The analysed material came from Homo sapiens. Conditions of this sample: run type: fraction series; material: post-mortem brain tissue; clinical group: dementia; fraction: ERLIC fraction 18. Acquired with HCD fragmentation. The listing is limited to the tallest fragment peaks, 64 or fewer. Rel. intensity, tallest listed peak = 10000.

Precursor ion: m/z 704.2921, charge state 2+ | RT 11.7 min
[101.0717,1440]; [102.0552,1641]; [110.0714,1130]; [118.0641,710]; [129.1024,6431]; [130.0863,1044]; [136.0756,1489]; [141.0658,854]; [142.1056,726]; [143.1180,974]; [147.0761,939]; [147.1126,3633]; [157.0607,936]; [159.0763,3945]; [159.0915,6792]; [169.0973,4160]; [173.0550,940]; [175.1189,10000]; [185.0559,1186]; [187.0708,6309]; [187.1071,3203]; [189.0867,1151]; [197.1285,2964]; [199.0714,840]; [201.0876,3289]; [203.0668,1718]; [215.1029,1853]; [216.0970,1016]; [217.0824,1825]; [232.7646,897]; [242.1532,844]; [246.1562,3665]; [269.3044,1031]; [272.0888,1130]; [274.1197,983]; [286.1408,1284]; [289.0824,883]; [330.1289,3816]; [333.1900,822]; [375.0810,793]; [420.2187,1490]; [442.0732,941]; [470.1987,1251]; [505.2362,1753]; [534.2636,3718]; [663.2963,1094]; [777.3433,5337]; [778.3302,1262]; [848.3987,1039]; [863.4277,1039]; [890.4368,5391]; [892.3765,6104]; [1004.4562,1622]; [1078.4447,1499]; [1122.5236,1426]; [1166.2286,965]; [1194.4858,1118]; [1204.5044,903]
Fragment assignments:
m/z 175.12: y_1 +R
m/z 246.16: y_2 +A
m/z 333.19: y_3 +S
m/z 420.22: y_4 +S
m/z 534.26: y_5 +N
m/z 777.34: y_7 +NE
m/z 892.38: y_8 +D
m/z 1078.44: y_9 +W
m/z 215.10: b_2 +VD
m/z 330.13: b_3 +D
m/z 187.11: a_2
m/z 102.06: Imm-E
m/z 159.09: Imm-W
Possible sequences:
1. VDDWDNENSSAR (99%)
PTMs: none
Molecular formula: C56H82N18O25
Calculated mass: 1406.5699 Da
Error: -0.1 ppm
Explained intensity: 39%
Backbone bonds with an ion: 9 of 11
Measured neutral mass: 1406.570 Da
Stretches of unproven order: V1-D2, N6-E7